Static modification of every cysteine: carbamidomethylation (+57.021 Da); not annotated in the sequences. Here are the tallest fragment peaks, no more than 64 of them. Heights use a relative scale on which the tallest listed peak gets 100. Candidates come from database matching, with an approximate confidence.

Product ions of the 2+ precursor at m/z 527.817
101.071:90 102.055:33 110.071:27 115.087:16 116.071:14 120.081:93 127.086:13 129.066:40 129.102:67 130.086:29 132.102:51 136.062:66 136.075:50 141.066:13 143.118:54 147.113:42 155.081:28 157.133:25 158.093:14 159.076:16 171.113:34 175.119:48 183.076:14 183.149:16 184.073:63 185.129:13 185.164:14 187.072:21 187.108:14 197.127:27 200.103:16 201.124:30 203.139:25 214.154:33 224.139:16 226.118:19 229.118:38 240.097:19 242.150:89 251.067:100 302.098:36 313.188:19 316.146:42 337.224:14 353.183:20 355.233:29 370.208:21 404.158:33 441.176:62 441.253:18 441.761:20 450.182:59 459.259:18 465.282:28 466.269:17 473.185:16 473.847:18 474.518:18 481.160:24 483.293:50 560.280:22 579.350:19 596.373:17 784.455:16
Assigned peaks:
132.102 y_1
203.139 y_2
459.259 y_4
242.150 b_2
355.233 b_3
483.293 b_4
596.373 b_5
185.129 y_2-H2O
313.188 y_3-H2O
224.139 b_2-H2O
337.224 b_3-H2O
465.282 b_4-H2O
466.269 b_4-NH3
579.350 b_5-NH3
101.071 a_1
214.154 a_2
370.208 QLQ internal
Sequence: QIIQLQQAL (0.99)
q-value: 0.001; Order not fixed by the main ion series: Q1-I2

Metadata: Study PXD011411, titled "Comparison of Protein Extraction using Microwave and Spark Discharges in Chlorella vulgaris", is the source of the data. Material from Chlorella vulgaris was analysed. The study compares protein extraction from the green alga Chlorella vulgaris by classical microwave treatment and by a self-developed spark discharge (plasma), and looks at protein modifications to judge which method is gentler. Proteins were recovered from the supernatant and the pellet, processed either directly after treatment or after 2 h incubation on ice. Recorded for this sample: material: whole cells; treatment: spark discharge; extract: pellet; time: directly processed. Digestion protease: trypsin. These are HCD spectra acquired on Q Exactive.